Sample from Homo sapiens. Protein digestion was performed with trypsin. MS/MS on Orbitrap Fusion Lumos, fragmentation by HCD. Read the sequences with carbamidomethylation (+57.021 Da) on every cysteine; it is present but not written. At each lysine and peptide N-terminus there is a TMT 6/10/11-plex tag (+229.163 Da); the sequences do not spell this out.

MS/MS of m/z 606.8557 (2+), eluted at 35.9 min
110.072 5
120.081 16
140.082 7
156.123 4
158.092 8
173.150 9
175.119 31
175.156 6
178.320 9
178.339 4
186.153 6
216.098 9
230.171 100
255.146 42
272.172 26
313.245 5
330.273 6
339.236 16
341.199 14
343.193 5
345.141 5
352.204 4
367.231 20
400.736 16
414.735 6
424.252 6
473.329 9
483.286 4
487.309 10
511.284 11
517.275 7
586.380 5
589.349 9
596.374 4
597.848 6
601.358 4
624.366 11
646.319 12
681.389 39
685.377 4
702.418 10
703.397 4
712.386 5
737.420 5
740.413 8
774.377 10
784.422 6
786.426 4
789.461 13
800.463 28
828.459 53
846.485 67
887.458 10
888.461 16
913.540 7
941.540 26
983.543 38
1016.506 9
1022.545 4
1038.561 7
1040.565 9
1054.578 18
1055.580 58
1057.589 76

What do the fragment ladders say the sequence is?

The 2+ precursor ion, m/z 606.8557, has neutral mass 1211.697 Da.

y series | from C-terminus | start H2O + H+ (19.018):
y1 175.119: +156.101 = R
y2 272.172: +97.053 = P
y(n) 589.349: +317.177 = a gap, left open
y(n) 789.461: +200.112 = a gap that could be L/I + S, or T + V
y(n) 846.485: +57.024 = G
What is left from the last y ion to MH+: 366.22 = H with the terminal +229.16

For the b series, read from the N-terminus and start from a proton (1.007):
b1 367.231: +366.224 = H with the terminal +229.16
b2 424.252: +57.021 = G
b3 511.284: +87.032 = S
b4 624.366: +113.082 = L/I
b5 681.389: +57.023 = G
b6 828.459: +147.070 = F
b7 941.540: +113.081 = L/I
The whole peptide (MH+ - H2O) lies 253.15 above the last b ion, matching a gap that could be P + R

Sequence matched: HGSLGFLPR (theoretical mass 1211.698 Da). The ladders do not distinguish L from I.

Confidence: 99%
Fragment matches:
175.119	y1
272.172	y2
589.349	y5
789.461	y7
846.485	y8
367.231	b1
424.252	b2
511.284	b3
624.366	b4
681.389	b5
341.199	b5++
828.459	b6
414.735	b6++
941.540	b7
158.092	y1-NH3
255.146	y2-NH3
339.236	a1
483.286	a3
596.374	a4
800.463	a6
597.848	p-H2O++
110.072	immonium H
120.081	immonium F
230.171	whole tag